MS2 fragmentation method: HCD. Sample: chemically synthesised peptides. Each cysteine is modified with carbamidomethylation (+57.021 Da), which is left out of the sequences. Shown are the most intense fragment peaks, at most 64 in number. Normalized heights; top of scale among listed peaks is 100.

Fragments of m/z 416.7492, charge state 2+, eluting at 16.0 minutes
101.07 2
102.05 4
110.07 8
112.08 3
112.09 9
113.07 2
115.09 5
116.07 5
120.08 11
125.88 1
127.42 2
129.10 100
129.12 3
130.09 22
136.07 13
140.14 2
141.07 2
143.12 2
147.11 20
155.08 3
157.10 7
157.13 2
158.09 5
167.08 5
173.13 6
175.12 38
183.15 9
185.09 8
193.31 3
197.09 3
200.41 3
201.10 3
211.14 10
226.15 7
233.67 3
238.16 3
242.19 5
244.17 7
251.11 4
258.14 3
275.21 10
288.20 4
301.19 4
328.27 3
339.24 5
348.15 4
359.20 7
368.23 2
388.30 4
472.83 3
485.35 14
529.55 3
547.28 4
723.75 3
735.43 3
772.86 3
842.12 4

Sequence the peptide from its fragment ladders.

A neutral mass of 831.484 Da follows from the precursor at m/z 416.7492 with charge 2+.

Starting from water plus a proton (19.018), the y series reads from the C-terminus:
y1 147.11: +128.09 = K
y2 275.21: +128.10 = K
y3 388.30: +113.09 = L/I
y4 485.35: +97.05 = P
y6 735.43: +250.08 = maybe S + Y; order not shown
MH+ exceeds the last y ion by 97.06, corresponding to P

b-ion ladder, read starting at the N-terminus, from a single proton (1.007):
b2 185.09: +184.08 = maybe P + S; order not shown
b3 348.15: +163.06 = Y

Between the cleavages of b 185.09 and y 735.43, by the precursor mass: 87.02 = S

The assignment is PSYPLKK, and calculation gives its mass as 831.485 Da. The mass differences alone cannot distinguish L from I.

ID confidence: 99%
Fragment matches: y1 at 147.11; y2 at 275.21; y3 at 388.30; y4 at 485.35; y6 at 735.43; y6^2 at 368.23; b2 at 185.09; b3 at 348.15; y1-18 at 129.10; y1-17 at 130.09; b2-18 at 167.08; a2 at 157.10; int(PLK) at 339.24; Imm-Y at 136.07